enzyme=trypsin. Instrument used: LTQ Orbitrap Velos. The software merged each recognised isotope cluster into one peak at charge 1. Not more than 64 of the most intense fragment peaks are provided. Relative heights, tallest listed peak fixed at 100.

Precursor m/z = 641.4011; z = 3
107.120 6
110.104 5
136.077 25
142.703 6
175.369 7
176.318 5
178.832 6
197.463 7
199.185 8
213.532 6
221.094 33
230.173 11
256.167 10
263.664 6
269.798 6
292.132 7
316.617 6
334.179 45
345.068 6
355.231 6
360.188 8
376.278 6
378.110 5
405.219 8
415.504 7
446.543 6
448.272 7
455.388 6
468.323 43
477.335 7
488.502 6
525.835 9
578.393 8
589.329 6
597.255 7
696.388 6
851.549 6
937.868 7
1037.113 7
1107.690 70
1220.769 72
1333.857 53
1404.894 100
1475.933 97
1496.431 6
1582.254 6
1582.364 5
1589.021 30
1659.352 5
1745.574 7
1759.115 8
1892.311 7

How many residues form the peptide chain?
Length: 14 residues.

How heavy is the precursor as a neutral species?
Applying (m/z − 1.00728) × 3 yields 1921.181 Da.

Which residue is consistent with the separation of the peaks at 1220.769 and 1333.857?
Subtraction gives 113.088, which matches the residue mass of leucine or isoleucine (L/I) (113.084).

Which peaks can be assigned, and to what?
y1 +K[+229.1629] 376.278 | y4(2+) +K[+229.1629]TT 468.323 | y5(2+) +D 525.835 | y6 +G 1107.690 | y7 +L 1220.769 | y8 +I 1333.857 | y9 +A 1404.894 | y10 +A 1475.933 | y11 +L 1589.021 | y12(2+) +L 851.549 | y13 +G 1759.115 | b2 +YG 221.094 | b3 +L 334.179 | int. LAA 256.167 | Y immonium 136.077 | intact tag 230.173

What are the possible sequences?
YGLLAAILGDK[+229.1629]TTK[+229.1629]
Reliability: 0.90

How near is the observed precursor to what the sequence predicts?
The theoretical m/z is 641.3957, which gives an error of +8.4 ppm.

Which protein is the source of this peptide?
NADH dehydrogenase [ubiquinone] 1 alpha subcomplex subunit 10, mitochondrial (Ndufa10, Q99LC3), residues 38 to 51.

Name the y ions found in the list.
y1, y4, y5, y6, y7, y8, y9, y10, y11, y12 and y13.